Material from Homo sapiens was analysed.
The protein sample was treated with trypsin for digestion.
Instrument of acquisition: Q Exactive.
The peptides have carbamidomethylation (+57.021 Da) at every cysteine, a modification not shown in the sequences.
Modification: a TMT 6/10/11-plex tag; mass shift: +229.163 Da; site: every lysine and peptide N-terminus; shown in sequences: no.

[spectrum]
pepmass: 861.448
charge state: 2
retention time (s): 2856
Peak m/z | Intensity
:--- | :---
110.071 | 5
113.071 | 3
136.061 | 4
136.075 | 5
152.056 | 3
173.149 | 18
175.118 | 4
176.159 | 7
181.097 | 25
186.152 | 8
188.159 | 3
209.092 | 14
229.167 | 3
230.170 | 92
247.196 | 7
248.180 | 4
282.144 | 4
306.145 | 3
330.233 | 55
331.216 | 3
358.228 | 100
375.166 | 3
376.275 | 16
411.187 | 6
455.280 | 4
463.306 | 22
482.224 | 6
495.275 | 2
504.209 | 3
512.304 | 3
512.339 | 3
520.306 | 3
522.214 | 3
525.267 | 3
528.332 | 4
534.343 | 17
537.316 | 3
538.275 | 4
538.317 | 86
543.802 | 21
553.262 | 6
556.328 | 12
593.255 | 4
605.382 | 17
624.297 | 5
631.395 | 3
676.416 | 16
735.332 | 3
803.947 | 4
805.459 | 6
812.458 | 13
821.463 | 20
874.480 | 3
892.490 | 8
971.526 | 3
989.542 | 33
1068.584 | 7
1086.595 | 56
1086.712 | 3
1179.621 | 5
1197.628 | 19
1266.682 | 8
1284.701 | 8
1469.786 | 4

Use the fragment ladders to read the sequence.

The precursor has m/z 861.448 and charge 2+, which gives a neutral mass of 1720.881 Da.

From the C-terminus, the y series, with water plus one proton (19.018) as its origin:
y1 376.275: +357.257 = K(+229.16)
y2 463.306: +87.031 = S
y3 534.343: +71.037 = A
y4 605.382: +71.039 = A
y5 676.416: +71.034 = A
y6 805.459: +129.043 = E
y7 892.490: +87.031 = S
y8 989.542: +97.052 = P
y9 1086.595: +97.053 = P
Step from the final y ion to the whole peptide (MH+): 635.29 = a gap, not read here

Beginning at a proton (1.007), read the b ions from the N-terminus:
b1 358.228: +357.221 = Q with the terminal +229.16
b2 455.280: +97.052 = P

Given the precursor mass, the b ion at 455.280 and the y ion at 1086.595 break bonds that are 181.02 apart: T(+79.97)

Calculated mass 1720.880 Da; matched peptide QPT[Phospho]PPSEAAASK.

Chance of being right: 99%
What each peak is:
- whole tag, 230.17
- int. PPS, 282.14
- a(1), 330.23
- b(1), 358.23
- y(1), 376.28
- int. PPSE, 411.19
- b(2), 455.28
- y(2), 463.31
- int. PPSEA, 482.22
- y(8)(2+), 495.28
- y(3), 534.34
- b(3)-98, 538.32
- y(9)(2+), 543.80
- int. PPSEAA, 553.26
- y(4), 605.38
- y(5), 676.42
- y(6), 805.46
- precursor-98(2+), 812.46
- y(7)-18, 874.48
- y(7), 892.49
- y(8)-18, 971.53
- y(8), 989.54
- y(9)-18, 1068.58
- y(9), 1086.60
- y(11)-98, 1266.68